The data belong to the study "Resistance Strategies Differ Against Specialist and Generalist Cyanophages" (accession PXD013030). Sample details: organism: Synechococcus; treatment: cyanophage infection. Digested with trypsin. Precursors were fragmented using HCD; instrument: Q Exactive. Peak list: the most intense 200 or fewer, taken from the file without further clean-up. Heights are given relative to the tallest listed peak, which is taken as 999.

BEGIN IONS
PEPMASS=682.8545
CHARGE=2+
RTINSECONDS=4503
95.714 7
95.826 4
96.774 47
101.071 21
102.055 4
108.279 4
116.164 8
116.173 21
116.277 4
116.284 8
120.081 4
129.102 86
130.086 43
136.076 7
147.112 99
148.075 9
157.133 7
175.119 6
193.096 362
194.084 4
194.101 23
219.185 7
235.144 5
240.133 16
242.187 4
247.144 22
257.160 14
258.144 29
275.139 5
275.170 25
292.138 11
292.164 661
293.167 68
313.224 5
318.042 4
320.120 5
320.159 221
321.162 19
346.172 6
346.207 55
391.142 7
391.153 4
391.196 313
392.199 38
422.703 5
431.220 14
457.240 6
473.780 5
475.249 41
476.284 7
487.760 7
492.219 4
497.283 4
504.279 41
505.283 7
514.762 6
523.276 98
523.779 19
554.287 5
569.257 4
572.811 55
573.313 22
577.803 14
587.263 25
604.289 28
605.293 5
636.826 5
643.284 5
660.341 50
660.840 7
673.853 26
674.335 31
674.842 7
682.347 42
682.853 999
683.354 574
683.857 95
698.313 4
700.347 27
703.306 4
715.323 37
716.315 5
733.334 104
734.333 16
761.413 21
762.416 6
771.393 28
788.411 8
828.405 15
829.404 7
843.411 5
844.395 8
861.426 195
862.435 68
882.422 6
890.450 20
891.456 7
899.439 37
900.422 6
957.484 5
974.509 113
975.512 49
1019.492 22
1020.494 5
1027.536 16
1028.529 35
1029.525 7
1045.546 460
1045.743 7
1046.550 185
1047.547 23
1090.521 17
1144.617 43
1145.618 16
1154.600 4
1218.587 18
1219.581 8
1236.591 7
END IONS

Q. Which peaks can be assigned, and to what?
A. 101.07 Imm-Q, 102.06 Imm-E, 129.10 y1-H2O, 130.09 y1-NH3, 136.08 Imm-Y, 147.11 y1, 193.10 a1, 194.10 a1 M+1, 242.19 internal IK, 257.16 y2-H2O, 258.14 y2-NH3, 275.17 y2, 292.16 a2, 293.17 a2 M+1, 313.22 internal AIK, 320.16 b2, 321.16 b2 M+1, 346.21 y3, 391.20 b3, 392.20 b3 M+1, 422.70 y7-NH3++, 431.22 y7++, 457.24 y4-H2O, 475.25 y4, 476.28 a4, 487.76 y8++, 504.28 b4, 505.28 b4 M+1, 514.76 y9-NH3++, 523.28 y9++, 523.78 y9++ M+1, 572.81 y10++, 573.31 y10++ M+1, 587.26 y5-NH3, 604.29 y5, 605.29 y5 M+1, 673.85 precursor-H2O++, 674.34 precursor-NH3++, 674.84 precursor-NH3++ M+1, 682.85 precursor++, 683.35 precursor++ M+1, 683.86 precursor++ M+2, 715.32 y6-H2O, 716.32 y6-NH3, 733.33 y6, 734.33 y6 M+1, 761.41 b6, 762.42 b6 M+1, 843.41 y7-H2O, 844.40 y7-NH3, 861.43 y7, 862.44 y7 M+1, 890.45 b7, 891.46 b7 M+1, 957.48 y8-NH3, 974.51 y8, 975.51 y8 M+1, 1019.49 b8, 1020.49 b8 M+1, 1027.54 y9-H2O, 1028.53 y9-NH3, 1029.53 y9-NH3 M+1, 1045.55 y9, 1046.55 y9 M+1, 1047.55 y9 M+2, 1090.52 b9, 1144.62 y10, 1145.62 y10 M+1, 1218.59 b10, 1219.58 b10 M+1

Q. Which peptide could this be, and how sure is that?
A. (cam)-YVAIKEEEAQK
Reliability: 85%
Other possibilities: none in contention